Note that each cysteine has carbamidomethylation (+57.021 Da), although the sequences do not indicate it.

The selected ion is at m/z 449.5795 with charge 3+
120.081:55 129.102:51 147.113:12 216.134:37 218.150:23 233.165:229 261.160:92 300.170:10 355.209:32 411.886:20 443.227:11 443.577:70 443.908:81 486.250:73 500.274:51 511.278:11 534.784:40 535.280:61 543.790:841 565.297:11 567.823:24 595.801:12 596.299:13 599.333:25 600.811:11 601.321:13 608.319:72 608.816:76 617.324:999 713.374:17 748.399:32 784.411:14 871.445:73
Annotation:
147.113  y1 +K
218.150  y2 +A
355.209  y3 +H
486.250  y4 +M
599.333  y5 +I
300.170  y5++
713.374  y6 +N
784.411  y7 +A
871.445  y8 +S
500.274  y9++ +K
543.790  y10++ +S
617.324  y11++ +F
411.886  y11+++
261.160  b2 +IF
748.399  b7
565.297  b10++ +IMH
600.811  b11++ +A
129.102  y1-H2O
534.784  y10-H2O++
535.280  y10-NH3++
608.319  y11-H2O++
608.816  y11-NH3++
233.165  a2
443.577  precursor-H2O+++
443.908  precursor-NH3+++
216.134  internal SK
120.081  imm(F)
Interpretation: IFSKSANIMHAK, 0.99
Modified residues: none
Chemical formula: C60H99N17O16S
Intensity explained: 97%
Bonds covered: 11 of 11
Precursor neutral mass: 1345.717 Da
Order taken from the database: none

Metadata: The sample: run type: standard. Fragmentation type: HCD. The sample consists of synthetic peptides.